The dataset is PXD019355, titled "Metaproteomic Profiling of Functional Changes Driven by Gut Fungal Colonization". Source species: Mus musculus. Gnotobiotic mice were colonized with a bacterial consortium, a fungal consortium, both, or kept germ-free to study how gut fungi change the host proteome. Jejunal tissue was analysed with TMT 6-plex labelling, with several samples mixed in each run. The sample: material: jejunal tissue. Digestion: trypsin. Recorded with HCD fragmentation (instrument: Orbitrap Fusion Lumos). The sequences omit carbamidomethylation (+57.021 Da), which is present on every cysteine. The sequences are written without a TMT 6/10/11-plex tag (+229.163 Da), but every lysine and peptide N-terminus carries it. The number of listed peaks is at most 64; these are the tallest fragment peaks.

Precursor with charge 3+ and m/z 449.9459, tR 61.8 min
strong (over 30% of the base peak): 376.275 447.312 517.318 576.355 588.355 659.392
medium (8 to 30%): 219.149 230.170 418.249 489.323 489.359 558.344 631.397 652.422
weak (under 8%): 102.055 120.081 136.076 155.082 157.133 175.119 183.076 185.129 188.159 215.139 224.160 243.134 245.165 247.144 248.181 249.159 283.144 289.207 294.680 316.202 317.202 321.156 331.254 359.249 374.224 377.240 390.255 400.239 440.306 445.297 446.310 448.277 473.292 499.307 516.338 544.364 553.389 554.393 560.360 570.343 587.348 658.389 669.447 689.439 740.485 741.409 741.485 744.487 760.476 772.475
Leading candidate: STVAALEAK
Certainty: 99%
PTMs: only the fixed ones | Formula: C54[13C]8H108N12[15N]2O18 | Monoisotopic mass: 1346.8175 Da | Error: -1.2 ppm | Explained intensity: 83% | Bonds covered: 8 of 8 | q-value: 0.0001
Peak identities:
  102.055 Imm-E
  157.133 int. AL-CO
  185.129 int. AL
  215.139 int. LE-CO
  224.160 y2(2+)
  230.170 cleaved tag
  243.134 int. LE
  289.207 a1
  317.202 b1
  359.249 y1-NH3
  376.275 y1
  390.255 a2
  400.239 b2-H2O
  418.249 b2
  447.312 y2
  489.323 a3
  499.307 b3-H2O
  517.318 b3
  558.344 y3-H2O
  560.360 a4
  570.343 b4-H2O
  576.355 y3
  588.355 b4
  631.397 a5
  659.392 b5
  689.439 y4
  760.476 y5
  772.475 b6